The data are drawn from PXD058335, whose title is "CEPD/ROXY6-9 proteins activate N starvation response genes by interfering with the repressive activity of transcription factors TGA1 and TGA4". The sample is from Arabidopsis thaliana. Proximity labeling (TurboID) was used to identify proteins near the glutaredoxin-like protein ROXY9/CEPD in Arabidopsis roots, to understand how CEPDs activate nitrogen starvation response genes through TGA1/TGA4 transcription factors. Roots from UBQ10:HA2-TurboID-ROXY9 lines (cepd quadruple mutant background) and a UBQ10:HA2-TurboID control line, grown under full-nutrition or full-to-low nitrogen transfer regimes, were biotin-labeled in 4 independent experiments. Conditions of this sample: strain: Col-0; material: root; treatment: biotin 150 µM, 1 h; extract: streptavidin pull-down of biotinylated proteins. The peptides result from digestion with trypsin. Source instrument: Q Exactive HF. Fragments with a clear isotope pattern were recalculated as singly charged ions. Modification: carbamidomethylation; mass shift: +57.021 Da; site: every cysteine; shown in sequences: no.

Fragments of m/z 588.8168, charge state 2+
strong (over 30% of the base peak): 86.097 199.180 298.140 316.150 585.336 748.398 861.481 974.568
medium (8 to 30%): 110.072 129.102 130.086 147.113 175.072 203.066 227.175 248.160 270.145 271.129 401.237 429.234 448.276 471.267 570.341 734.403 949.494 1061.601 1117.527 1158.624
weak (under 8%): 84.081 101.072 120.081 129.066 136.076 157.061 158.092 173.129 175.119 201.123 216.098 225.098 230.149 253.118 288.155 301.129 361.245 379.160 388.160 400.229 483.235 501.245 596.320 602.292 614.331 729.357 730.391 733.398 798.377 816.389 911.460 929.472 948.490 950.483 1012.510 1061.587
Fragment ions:
147.113,y1 +K
248.160,y2 +T
361.245,y3 +I
448.276,y4 +S
585.336,y5 +H
748.398,y6 +Y
861.481,y7 +I
974.568,y8 +L
1061.601,y9 +S
203.066,b2 +N[+0.9840]S
316.150,b3 +L
429.234,b4 +I
729.357,b6 +YH
816.389,b7 +S
929.472,b8 +I
129.102,y1-H2O
130.086,y1-NH3
230.149,y2-H2O
730.391,y6-H2O
298.140,b3-H2O
798.377,b7-H2O
911.460,b8-H2O
1012.510,b9-H2O
175.072,a2
288.155,a3
401.237,a4
173.129,internal-SL-CO
199.180,internal-LI-CO
201.123,internal-SL
225.098,internal-HS
227.175,internal-LI
301.129,internal-YH
388.160,internal-YHS
501.245,internal-IYHS
84.081,K-NH3 immonium
86.097,L/I immonium
110.072,H immonium
136.076,Y immonium
Likeliest peptide: N[+0.9840]SLIYHSITK, probability 99%
Modifications: deamidation on N1; Molecular formula: C53H85N13O17; Calculated mass: 1175.6186 Da; Error: +0.3 ppm; Intensity explained: 79%; Neutral mass: 1175.619 Da; Residues the ladder does not order: none